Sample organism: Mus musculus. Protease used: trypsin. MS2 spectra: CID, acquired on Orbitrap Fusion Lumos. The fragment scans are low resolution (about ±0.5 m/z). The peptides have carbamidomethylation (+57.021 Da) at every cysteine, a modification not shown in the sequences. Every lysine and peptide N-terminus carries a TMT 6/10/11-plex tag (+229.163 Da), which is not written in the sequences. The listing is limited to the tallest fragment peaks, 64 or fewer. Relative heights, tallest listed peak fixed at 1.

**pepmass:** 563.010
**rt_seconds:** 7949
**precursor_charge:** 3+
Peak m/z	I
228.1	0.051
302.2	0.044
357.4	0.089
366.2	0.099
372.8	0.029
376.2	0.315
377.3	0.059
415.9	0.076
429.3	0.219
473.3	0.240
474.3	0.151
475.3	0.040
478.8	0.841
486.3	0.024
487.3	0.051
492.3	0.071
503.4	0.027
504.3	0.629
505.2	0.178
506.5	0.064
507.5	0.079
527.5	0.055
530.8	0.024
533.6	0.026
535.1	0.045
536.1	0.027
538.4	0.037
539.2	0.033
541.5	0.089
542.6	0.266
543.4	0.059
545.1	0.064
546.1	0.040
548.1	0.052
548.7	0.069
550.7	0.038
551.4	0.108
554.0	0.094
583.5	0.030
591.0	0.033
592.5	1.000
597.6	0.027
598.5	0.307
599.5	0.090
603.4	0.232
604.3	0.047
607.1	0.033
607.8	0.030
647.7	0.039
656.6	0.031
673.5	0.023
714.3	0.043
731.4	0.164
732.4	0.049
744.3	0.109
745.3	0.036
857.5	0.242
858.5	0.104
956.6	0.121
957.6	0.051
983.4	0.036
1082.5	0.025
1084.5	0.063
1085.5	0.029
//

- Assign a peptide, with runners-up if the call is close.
  #1 TLDGGALVQVQK, near certain, 99%

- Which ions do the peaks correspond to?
  376.2 is y1; 504.3 is y2; 603.4 is y3; 302.2 is y3 2+; 731.4 is y4; 366.2 is y4 2+; 673.5 is b5; 744.3 is b6; 372.8 is b6 2+; 857.5 is b7; 429.3 is b7 2+; 956.6 is b8; 478.8 is b8 2+; 1084.5 is b9; 542.6 is b9 2+; 592.5 is b10 2+; 486.3 is y2-H2O; 487.3 is y2-NH3; 377.3 is y1 isotope; 505.2 is y2 isotope; 604.3 is y3 isotope; 732.4 is y4 isotope; 745.3 is b6 isotope; 858.5 is b7 isotope; 957.6 is b8 isotope; 1085.5 is b9 isotope

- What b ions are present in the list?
  b5, b6, b7, b8, b9 and b10.

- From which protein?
  Fatty acid-binding protein, adipocyte (Fabp4, P04117), residues 86 to 97.

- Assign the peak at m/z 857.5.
  m/z 857.5: b7, the first 7 residues (TLDGGAL), charge 1+.

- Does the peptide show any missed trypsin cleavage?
  No missed sites.